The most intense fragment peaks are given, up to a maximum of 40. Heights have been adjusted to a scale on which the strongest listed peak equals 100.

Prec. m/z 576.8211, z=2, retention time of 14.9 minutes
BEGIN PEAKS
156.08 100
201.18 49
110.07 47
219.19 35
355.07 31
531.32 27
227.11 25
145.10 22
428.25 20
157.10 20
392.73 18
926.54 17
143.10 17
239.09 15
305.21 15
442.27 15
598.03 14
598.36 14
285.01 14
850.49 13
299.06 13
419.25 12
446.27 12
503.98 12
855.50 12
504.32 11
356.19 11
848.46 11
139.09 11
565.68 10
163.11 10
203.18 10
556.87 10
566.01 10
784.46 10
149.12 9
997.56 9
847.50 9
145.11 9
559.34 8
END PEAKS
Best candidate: (itraq8)-HTIQAAAH
ID confidence: 95%
PTMs: an iTRAQ 8-plex tag on the N-terminus
Calculated monoisotopic mass: 1151.6354 Da
Backbone bonds with an ion: 5 of 7
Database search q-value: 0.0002
Protein match: Putative phosphotriesterase-related protein (C7M84_014984, A0A3R7LYV0)
Residues: 182-189
Organism: Penaeus vannamei
Neutral mass: 1151.628 Da
Peptide ends: one end was not made by the enzyme
Residues whose order the peaks leave open: T2-Q4
Assigned peaks: H immonium = 110.07, y1 = 156.08, y2 = 227.11, y7^2 = 356.19, b4^2 = 392.73, b5-H2O^2 = 419.25, b5^2 = 428.25, b1 = 442.27, b4 = 784.46, b5 = 855.50, b6 = 926.54, b7 = 997.56

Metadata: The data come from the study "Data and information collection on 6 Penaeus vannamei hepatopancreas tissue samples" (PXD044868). Sample from Penaeus vannamei. Experimental condition: material: hepatopancreas; treatment: white spot syndrome virus infection; time: 12 h post infection. Digested with trypsin. Acquisition was done on Q Exactive HF.